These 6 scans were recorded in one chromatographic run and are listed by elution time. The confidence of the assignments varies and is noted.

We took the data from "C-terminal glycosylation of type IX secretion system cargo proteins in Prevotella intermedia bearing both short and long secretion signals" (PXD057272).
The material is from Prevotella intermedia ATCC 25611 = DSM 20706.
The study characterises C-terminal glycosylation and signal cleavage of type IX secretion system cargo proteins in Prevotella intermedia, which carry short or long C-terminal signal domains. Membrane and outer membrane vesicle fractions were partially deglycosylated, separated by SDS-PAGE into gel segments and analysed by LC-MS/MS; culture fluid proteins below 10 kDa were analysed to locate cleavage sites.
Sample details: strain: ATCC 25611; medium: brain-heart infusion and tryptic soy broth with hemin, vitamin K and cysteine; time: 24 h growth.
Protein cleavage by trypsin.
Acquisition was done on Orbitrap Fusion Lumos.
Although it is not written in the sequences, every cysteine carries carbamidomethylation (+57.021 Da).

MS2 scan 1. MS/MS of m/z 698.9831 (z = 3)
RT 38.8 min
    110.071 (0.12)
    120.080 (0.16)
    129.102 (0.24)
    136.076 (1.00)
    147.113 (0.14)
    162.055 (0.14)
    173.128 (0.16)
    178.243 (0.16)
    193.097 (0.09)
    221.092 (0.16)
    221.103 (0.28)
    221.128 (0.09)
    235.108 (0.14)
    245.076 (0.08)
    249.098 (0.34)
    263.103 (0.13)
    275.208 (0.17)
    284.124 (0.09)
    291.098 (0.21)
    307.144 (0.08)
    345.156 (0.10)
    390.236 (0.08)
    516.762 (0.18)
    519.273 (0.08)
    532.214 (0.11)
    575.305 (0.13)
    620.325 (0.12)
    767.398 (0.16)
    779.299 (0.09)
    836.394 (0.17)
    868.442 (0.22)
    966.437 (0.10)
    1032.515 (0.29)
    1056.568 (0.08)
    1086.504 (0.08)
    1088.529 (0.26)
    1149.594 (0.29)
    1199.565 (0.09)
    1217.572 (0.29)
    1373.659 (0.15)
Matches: {"YGAN[-17.0265]GFEGVEGYTFTEDKK": "moderate, 70%"}
Assigned peaks:
y1: 147.11
y2: 275.21
y3: 390.24
y4: 519.27
y5: 620.33
y6: 767.40
y7: 868.44
y9: 1088.53
y10: 1217.57
y12: 1373.66
y18^2: 966.44
b2: 221.09
b8: 779.30
y1-H2O: 129.10
y10-H2O: 1199.57
a2: 193.10
int. ED: 245.08
F immonium: 120.08
Y immonium: 136.08

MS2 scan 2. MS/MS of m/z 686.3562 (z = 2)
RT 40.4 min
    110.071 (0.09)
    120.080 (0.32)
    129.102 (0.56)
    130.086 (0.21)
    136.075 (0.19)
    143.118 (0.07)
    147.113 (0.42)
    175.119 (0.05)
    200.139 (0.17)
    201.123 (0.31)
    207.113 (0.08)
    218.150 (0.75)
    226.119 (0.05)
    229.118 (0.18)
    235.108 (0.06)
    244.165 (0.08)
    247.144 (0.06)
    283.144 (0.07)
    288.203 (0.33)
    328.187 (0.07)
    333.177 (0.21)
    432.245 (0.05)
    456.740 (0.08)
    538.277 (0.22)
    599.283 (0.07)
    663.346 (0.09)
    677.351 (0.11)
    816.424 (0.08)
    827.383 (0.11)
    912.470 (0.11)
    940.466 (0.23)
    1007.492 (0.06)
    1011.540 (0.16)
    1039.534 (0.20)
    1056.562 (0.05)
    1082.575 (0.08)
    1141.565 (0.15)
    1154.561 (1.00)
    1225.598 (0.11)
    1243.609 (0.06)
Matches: {"FSFRW[+15.9949]SLVDAK": "moderate, 75%"}
Assigned peaks:
y1: 147.11
y2: 218.15
y3: 333.18
y4: 432.25
b2: 235.11
b4: 538.28
b6: 827.38
b7: 940.47
b8: 1039.53
b9: 1154.56
b10: 1225.60
y1-H2O: 129.10
y1-NH3: 130.09
y2-H2O: 200.14
y2-NH3: 201.12
y7-H2O: 816.42
a2: 207.11
a7: 912.47
a8: 1011.54
parent-H2O^2: 677.35
int. LVD: 328.19
F immonium: 120.08

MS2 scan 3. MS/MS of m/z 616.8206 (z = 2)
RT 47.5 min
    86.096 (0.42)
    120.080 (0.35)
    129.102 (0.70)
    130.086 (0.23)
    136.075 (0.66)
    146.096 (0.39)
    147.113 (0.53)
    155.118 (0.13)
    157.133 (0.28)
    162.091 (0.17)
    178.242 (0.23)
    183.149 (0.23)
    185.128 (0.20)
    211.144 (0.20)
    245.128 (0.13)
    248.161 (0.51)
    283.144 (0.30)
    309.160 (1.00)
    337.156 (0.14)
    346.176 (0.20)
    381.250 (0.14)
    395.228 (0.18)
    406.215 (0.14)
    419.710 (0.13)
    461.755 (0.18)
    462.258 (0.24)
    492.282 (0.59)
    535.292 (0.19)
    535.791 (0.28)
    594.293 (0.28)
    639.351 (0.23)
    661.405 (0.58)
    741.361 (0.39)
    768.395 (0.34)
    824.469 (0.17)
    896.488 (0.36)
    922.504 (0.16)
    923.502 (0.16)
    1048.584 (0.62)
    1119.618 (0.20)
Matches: {"[+26.0157]-YFKEFPFTK": "low, 55%"}
Assigned peaks:
y1: 147.11
y2: 248.16
y3: 395.23
y4: 492.28
y5: 639.35
y6: 768.40
y7: 896.49
b2: 337.16
b4: 594.29
b5: 741.36
b6^2: 419.71
y1-H2O: 129.10
y1-NH3: 130.09
a1: 162.09
a2: 309.16
int. FP: 245.13
int. PFT: 346.18
F immonium: 120.08
Y immonium: 136.08

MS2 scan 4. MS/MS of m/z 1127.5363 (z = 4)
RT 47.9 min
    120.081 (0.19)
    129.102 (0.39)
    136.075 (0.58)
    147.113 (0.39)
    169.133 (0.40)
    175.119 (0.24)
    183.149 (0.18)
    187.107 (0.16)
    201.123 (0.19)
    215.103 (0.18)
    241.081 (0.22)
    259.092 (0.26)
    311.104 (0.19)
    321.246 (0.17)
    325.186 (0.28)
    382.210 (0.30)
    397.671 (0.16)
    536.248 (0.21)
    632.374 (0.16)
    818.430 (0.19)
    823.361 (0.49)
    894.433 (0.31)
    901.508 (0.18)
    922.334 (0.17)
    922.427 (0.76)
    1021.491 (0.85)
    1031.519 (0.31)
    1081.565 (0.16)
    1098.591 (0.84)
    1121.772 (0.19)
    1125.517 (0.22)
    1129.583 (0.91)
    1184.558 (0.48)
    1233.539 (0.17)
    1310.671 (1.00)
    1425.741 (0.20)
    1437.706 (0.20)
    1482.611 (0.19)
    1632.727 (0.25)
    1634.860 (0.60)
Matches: {"VDLDNEHVVYM[+15.9949]TAEEEEDLPVGQGNAPLNPDGTFIRDYVK via the M+2 peak": "high, 90%"}
Modified residues: oxidation on M11
Formula: C196H298N50O70S
Monoisotopic mass: 4504.1017 Da
Species: Prevotella intermedia
Assigned peaks:
y1: 147.11
y9: 1098.59
y11: 1310.67
y14: 1634.86
y19^2: 1031.52
y21^2: 1129.58
b2: 215.10
b7: 823.36
b8: 922.43
b9: 1021.49
b10: 1184.56
b14: 1632.73
y1-H2O: 129.10
y9-NH3: 1081.57
a2: 187.11
a8: 894.43
int. EE-H2O: 241.08
int. EE: 259.09
int. YM[+15.9949]: 311.10
int. PLN: 325.19
int. PVGQ: 382.21
F immonium: 120.08
Y immonium: 136.08

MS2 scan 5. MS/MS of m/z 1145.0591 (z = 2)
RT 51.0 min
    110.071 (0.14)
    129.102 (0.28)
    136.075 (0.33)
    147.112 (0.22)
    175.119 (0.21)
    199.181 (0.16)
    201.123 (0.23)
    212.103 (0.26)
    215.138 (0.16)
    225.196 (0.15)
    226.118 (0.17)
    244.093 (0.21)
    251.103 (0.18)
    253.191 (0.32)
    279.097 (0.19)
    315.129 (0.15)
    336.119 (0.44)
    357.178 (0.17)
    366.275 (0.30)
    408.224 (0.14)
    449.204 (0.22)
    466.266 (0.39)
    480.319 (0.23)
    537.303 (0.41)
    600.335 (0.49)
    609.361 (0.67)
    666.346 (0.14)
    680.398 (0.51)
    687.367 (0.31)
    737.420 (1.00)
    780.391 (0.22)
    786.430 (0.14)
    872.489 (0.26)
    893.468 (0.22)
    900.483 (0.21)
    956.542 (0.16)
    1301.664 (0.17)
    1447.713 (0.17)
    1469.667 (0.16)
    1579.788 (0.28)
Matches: {"DYALYVYVTEDGIVSPQIDK via the M+1 peak": "high, 85%"}
Modified residues: none
Formula: C105H158N22O35
Monoisotopic mass: 2287.1260 Da
Assigned peaks:
y1: 147.11
y5: 600.34
y6: 687.37
y7: 786.43
y9: 956.54
y12: 1301.66
b2: 279.10
y1-H2O: 129.10
a2: 251.10
int. QID: 357.18
Y immonium: 136.08

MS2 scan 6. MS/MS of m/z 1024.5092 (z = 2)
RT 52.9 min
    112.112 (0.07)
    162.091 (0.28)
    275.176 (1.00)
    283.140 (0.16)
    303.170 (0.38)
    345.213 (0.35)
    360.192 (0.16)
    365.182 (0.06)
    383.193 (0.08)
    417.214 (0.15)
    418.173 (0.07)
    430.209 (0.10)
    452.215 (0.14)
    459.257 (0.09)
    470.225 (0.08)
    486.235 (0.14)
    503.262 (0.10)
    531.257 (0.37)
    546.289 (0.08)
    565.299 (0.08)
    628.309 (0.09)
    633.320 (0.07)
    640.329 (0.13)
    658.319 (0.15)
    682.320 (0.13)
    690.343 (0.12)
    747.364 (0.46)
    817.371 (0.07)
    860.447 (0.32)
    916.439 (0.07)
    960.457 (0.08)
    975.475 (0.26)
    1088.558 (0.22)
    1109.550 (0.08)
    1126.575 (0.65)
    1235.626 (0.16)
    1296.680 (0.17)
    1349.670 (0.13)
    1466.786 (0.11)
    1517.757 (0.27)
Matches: {"[+26.0157]-LYGGNPANFLDIGGSSNPTK": "high, 90%"}
Modified residues: an acetaldehyde adduct on the N-terminus
Monoisotopic mass: 2047.0011 Da
Species: Prevotella intermedia
Assigned peaks:
y3: 345.21
y4: 459.26
y5: 546.29
y6: 633.32
y7: 690.34
y8: 747.36
y9: 860.45
y10: 975.48
y11: 1088.56
y12: 1235.63
y13: 1349.67
y15: 1517.76
b2: 303.17
b3: 360.19
b4: 417.21
b5: 531.26
b6: 628.31
b9: 960.46
b7-NH3: 682.32
a1: 112.11
a2: 275.18
a5: 503.26
int. NPA: 283.14
int. PANF: 430.21
int. PANFLD: 658.32